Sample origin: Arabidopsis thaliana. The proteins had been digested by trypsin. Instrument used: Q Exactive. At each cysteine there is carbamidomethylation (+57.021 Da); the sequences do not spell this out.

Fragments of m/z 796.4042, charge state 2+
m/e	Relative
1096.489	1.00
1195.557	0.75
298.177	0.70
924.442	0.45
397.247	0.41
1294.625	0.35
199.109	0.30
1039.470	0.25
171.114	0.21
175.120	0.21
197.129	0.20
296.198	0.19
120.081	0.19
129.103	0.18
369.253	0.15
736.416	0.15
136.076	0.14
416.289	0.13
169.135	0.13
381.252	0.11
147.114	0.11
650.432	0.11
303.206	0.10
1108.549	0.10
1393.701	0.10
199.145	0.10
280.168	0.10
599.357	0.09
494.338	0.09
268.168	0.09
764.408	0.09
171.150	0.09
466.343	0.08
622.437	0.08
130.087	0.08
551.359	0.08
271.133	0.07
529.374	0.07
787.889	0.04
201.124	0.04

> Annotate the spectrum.
y1 +R 175.120, y7 764.408, y8 +C 924.442, y9 +N[Deamidated] 1039.470, y10 +G 1096.489, y11 +V 1195.557, y12 +V 1294.625, y13 +V 1393.701, b2 +TP 199.109, b3 +V 298.177, b4 +V 397.247, b3-H2O 280.168, a2 171.114, a4 369.253, p-NH3^2+ 787.889, int PV-CO 169.135, int VV-CO 171.150, int PV 197.129, int VV 199.145, int PVV 296.198, imm. F 120.081

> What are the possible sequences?
TPVVVGN[Deamidated]CTGFAVNR (99%)

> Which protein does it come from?
Peroxisomal fatty acid beta-oxidation multifunctional protein MFP2 (MFP2, Q9ZPI5), residues 486 to 500; it is shared, with other genes numbering 2.